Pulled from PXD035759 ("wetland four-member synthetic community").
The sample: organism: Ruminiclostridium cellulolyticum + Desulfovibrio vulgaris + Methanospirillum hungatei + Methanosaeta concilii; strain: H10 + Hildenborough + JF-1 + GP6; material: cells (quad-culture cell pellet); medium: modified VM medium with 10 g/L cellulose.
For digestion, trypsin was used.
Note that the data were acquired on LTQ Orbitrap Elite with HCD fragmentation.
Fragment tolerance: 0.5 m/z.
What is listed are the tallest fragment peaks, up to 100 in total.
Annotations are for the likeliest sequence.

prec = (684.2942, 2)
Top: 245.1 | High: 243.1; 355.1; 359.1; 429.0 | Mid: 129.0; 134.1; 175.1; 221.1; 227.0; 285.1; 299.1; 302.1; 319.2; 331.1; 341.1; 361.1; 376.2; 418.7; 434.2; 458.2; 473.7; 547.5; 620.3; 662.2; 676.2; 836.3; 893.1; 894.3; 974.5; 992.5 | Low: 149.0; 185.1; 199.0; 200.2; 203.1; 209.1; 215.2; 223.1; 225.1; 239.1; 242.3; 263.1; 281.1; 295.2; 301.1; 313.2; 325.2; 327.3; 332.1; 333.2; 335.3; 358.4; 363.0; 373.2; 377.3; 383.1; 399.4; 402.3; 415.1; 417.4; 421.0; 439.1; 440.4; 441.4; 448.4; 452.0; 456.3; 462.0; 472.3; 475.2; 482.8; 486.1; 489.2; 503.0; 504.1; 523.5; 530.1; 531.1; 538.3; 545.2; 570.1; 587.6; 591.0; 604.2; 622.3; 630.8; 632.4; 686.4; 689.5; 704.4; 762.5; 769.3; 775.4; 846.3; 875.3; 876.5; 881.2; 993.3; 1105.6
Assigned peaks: 134.1 y1+, 263.1 y2+, 376.2 y3+, 475.2 y4+, 203.1 b2+, 331.1 b3+, 402.3 b4+, 632.4 b6+, 836.3 b8+, 992.5 b10+, 1105.6 b11+, 245.1 y2-H2O+, 185.1 b2-H2O+, 313.2 b3-H2O+, 875.3 b9-H2O+, 175.1 a2+, 993.3 b10+ 13C
Candidate: MAQAETGM(ox)GVIED - 0.99
Chemical formula: C54H90N14O23S2; Monoisotopic mass: 1366.5745 Da; Error: -0.5 ppm; From protein: Aldehyde-alcohol dehydrogenase (Ccel_3198, B8I0G2); Residues: 57-69; Cleavage: one end was not made by the enzyme